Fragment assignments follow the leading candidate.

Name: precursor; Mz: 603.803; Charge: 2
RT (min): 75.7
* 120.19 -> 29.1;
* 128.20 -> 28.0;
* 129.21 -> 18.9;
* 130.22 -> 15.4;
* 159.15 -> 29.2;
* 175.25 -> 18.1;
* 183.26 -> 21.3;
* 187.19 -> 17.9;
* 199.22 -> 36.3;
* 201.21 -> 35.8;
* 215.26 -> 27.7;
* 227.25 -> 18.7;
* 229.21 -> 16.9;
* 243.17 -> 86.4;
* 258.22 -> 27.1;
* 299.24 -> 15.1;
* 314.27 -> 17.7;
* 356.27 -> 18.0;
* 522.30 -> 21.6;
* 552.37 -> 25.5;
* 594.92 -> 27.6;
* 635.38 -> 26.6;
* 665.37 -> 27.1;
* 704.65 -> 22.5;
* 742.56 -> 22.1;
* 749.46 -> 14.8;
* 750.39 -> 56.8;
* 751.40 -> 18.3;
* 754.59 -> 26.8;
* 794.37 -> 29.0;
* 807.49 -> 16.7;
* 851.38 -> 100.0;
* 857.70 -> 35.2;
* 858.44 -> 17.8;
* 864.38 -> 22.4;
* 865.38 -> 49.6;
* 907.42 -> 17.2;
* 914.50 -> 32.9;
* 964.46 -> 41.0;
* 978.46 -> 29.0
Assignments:
| m/z | ion |
|---|---|
| 175.25 | y1 |
| 522.30 | y4 |
| 635.38 | y5 |
| 750.39 | y6 |
| 851.38 | y7 |
| 964.46 | y8 |
| 128.20 | b1 |
| 243.17 | b2 |
| 356.27 | b3 |
| 215.26 | a2 |
| 594.92 | parent-H2O++ |
| 120.19 | F immonium |
| 751.40 | y6 iso1 |
Proposed peptide: (+26.02)-TDITDLEAFR (confidence 0.80); or something unlisted (confidence 0.20)

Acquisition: Species sampled: Salmonella phage SPN3US. Conditions of this sample: material: cells; medium: M9CA medium with glucose. The peptides come from proteins digested with trypsin. Data acquired on Orbitrap Fusion Lumos. Low-resolution MS/MS; allow 0.5 m/z on fragment masses.